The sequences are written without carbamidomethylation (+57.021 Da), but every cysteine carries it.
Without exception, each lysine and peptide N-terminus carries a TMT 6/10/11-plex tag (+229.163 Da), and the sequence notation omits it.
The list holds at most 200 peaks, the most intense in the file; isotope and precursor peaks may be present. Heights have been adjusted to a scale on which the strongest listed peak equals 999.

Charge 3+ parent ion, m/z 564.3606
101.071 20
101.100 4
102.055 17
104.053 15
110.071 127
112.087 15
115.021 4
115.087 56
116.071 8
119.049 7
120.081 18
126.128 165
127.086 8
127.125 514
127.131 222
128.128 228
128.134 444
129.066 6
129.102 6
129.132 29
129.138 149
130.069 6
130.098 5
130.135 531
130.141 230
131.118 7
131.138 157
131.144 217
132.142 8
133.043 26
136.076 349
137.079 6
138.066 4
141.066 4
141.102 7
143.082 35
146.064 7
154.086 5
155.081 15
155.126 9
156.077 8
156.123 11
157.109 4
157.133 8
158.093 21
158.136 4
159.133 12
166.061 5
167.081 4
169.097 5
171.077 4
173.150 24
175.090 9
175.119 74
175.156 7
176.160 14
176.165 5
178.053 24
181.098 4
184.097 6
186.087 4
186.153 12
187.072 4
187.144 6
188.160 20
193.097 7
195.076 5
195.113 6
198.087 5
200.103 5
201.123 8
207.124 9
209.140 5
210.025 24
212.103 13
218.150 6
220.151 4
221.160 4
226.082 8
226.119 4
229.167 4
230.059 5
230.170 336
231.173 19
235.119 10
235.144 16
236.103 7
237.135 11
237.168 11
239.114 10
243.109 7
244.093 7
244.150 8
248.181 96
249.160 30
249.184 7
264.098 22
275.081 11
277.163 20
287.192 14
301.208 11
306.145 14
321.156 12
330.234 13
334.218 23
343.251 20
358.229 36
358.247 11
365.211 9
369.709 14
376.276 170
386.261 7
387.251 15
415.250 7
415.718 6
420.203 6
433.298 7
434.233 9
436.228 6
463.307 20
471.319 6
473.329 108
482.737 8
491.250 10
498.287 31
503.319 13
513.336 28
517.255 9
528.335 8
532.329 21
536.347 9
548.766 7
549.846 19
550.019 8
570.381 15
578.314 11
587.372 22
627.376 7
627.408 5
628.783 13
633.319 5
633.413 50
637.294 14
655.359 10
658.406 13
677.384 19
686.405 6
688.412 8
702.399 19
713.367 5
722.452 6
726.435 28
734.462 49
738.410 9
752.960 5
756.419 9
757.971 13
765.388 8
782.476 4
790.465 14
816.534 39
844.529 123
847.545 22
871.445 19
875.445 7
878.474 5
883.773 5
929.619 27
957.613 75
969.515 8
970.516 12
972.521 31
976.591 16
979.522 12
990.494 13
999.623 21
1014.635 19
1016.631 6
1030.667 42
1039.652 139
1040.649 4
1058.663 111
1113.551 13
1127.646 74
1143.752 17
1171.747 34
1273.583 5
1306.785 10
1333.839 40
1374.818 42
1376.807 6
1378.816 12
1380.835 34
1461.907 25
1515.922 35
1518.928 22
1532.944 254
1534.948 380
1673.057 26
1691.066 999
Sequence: QKELTIGSK
Estimated confidence: confident
Molecular formula: C67[13C]12H138N15[15N]3O21
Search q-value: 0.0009
Precursor neutral mass: 1690.060 Da
Specificity: one end was not made by the enzyme
What each peak is: 1691.066 is prec, 130.135 is reporter, 127.125 is reporter, 128.134 is reporter, 230.170 is cleaved tag, 130.141 is reporter, 128.128 is reporter, 127.131 is reporter, 131.144 is reporter, 376.276 is y1, 126.128 is reporter, 131.138 is reporter, 129.138 is reporter, 844.529 is b3, 1058.663 is b5, 957.613 is b4, 633.413 is y4, 734.462 is y5, 1030.667 is a5, 1333.839 is y8, 816.534 is a3, 358.229 is b1, 1171.747 is b6, 129.132 is reporter, 929.619 is a4, 847.545 is y6, 463.307 is y2, 101.071 is imm Q, 231.173 is cleaved tag iso1, 102.055 is imm E, 1143.752 is a6, 976.591 is y7, 658.406 is b8++, 330.234 is a1, 358.247 is b2++, 132.142 is reporter iso1

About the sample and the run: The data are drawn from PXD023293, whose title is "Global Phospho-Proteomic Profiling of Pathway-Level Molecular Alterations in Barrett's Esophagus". The sample was sourced from Homo sapiens. Experimental condition: material: esophageal biopsy; multiplexed: Barrett's esophagus, paired adjacent normal and non-Barrett's control biopsies. Digestion enzyme: trypsin. For these measurements the instrument was Q Exactive HF-X. The peak lists were processed by MaxQuant, which moves fragments of known charge to their 1+ m/z.